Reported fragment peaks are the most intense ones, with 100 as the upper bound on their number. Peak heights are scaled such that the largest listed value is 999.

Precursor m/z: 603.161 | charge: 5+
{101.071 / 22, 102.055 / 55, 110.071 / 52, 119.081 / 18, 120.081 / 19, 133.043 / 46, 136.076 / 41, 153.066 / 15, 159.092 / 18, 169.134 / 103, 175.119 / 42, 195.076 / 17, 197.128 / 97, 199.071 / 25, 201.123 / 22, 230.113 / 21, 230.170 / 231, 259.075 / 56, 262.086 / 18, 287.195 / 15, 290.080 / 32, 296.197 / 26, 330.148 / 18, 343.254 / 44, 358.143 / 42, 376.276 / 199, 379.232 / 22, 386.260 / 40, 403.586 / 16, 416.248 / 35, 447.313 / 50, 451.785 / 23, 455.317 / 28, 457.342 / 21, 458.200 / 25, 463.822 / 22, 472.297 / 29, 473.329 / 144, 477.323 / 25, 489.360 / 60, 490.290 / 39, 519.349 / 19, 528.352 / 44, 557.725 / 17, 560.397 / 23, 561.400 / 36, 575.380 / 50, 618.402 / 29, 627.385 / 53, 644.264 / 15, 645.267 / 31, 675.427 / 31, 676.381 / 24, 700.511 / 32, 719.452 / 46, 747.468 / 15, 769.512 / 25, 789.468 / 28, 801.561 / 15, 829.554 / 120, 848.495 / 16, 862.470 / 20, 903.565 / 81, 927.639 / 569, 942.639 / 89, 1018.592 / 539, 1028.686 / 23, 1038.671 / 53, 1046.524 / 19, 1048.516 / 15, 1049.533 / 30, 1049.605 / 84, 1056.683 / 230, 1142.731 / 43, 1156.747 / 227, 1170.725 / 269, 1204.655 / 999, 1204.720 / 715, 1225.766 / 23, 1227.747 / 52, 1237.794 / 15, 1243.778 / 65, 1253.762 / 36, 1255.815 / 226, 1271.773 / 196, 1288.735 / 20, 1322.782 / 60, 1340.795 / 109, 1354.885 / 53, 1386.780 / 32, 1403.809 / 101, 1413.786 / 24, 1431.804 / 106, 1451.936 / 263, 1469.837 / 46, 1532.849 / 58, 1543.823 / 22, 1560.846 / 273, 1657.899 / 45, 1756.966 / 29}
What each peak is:
376.276 y1+
473.329 y2+
927.639 y4+
528.352 y5++
1156.747 y6+
1255.815 y7+
1354.885 y8+
1451.936 y9+
343.254 b1+
700.511 b2+
829.554 b3+
942.639 b4+
1056.683 b5+
1170.725 b6+
1271.773 b7+
1431.804 b8+
1560.846 b9+
1657.899 b10+
1756.966 b11+
455.317 y2-H2O+
1237.794 y7-H2O+
1038.671 b5-H2O+
1253.762 b7-H2O+
627.385 b7-H2O++
1413.786 b8-H2O+
1543.823 b9-NH3+
801.561 a3+
1028.686 a5+
1142.731 a6+
1243.778 a7+
1403.809 a8+
1532.849 a9+
169.134 internal PV-CO
197.128 internal PV
201.123 internal VT
230.113 internal TQ
262.086 internal TC(cam)
290.080 internal C(cam)E
296.197 internal PVV
101.071 Imm-Q
102.055 Imm-E
133.043 Imm-C(cam)
230.170 intact tag
Match: (tmt)-IK(tmt)ELNNTC(cam)EPVVTQPK(tmt)PK(tmt) [firm]
Mods: a TMT 6/10/11-plex tag on the N-terminus, a TMT 6/10/11-plex tag on K2, carbamidomethylation on C8, a TMT 6/10/11-plex tag on K16 and a TMT 6/10/11-plex tag on K18 | Elemental formula: C123[13C]16H235N29[15N]4O37S | Bonds covered: 16 of 17 | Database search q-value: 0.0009 | Taxon: Homo sapiens | Precursor neutral mass: 3010.769 Da | Residues whose order the peaks leave open: P15-K16

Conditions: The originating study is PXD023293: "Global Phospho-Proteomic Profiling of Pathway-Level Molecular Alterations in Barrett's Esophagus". Origin (species): Homo sapiens. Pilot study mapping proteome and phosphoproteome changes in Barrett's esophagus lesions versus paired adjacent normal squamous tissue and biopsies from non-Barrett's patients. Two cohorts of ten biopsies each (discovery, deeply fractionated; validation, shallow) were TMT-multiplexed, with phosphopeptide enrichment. Sample details: material: esophageal biopsy; multiplexed: Barrett's esophagus, paired adjacent normal and non-Barrett's control biopsies. Enzyme: trypsin. These spectra were measured on Q Exactive HF-X. Fragment peaks have been charge-reduced to 1+ wherever their charge could be determined.